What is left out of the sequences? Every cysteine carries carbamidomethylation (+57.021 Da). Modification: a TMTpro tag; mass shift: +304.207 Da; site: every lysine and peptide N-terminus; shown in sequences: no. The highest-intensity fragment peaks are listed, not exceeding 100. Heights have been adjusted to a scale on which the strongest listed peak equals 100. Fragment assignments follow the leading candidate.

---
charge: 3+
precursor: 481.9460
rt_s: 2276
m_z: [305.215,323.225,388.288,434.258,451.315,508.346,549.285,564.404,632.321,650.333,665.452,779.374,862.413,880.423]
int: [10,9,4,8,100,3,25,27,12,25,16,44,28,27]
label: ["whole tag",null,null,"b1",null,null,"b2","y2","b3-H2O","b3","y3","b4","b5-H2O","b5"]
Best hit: EDTETIK
Conf.: 0.90
Other candidates: EDTETLK [0.05]
Chemical formula: C50[13C]14H108N10[15N]4O22
Calculated monoisotopic mass: 1442.8114 Da
Mass error: +3.3 ppm
Cleavages seen: 5 of 6
Observed mass: 1442.816 Da
Order not fixed by the main ion series: I6-K7

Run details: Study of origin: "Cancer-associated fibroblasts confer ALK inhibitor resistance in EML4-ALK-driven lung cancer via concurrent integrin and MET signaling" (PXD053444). The origin of the sample is Homo sapiens. Sample conditions: run type: fraction series; extract: whole proteome (no phospho-enrichment); tmt channels: vehicle (DMSO) or ALK inhibitor (AL1), monoculture or coculture with fibroblasts, 4 replicates each; fraction: 06. The sample was digested using trypsin. MS used: Q Exactive.